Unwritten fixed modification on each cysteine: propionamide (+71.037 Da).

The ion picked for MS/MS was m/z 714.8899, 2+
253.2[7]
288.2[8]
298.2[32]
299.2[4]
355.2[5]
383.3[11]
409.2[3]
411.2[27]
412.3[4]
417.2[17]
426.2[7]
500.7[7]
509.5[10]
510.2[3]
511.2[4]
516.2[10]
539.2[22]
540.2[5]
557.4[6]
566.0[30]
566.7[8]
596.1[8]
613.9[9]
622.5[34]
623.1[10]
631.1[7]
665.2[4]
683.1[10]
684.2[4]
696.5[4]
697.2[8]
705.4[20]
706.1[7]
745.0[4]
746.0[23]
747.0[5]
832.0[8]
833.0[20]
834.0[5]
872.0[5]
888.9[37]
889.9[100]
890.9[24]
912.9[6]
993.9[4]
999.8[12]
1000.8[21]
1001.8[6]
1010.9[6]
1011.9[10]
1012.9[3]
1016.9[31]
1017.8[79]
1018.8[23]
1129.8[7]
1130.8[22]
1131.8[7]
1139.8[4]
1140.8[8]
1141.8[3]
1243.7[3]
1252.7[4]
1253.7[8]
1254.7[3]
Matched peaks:
288.2 → y2
417.2 → y3
516.2 → y4
631.1 → y5
1017.8 → y9
509.5 → y9++
1130.8 → y10
566.0 → y10++
1243.7 → y11
622.5 → y11++
298.2 → b3
411.2 → b4
539.2 → b5
1140.8 → b11
1253.7 → b12
383.3 → a4
511.2 → a5
705.4 → prec-H2O++
412.3 → b4 M+1
540.2 → b5 M+1
1018.8 → y9 M+1
1131.8 → y10 M+1
1141.8 → b11 M+1
1254.7 → b12 M+1
Best hit: ALLIQGSNDVEIR via the M+1 peak
Est. probability: 0.70
Other candidates: ALLIQGSN[Deamidated]DVEIR (confidence 0.20)

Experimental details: The sample is from Homo sapiens. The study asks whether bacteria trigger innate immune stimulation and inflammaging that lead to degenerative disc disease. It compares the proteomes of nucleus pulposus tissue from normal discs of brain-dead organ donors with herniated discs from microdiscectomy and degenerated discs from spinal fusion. Experimental condition: clinical group: normal disc. The proteins had been digested by trypsin. Instrument: LTQ Orbitrap Velos; fragmentation: CID. Fragment masses are of low resolution, good to about 0.5 m/z.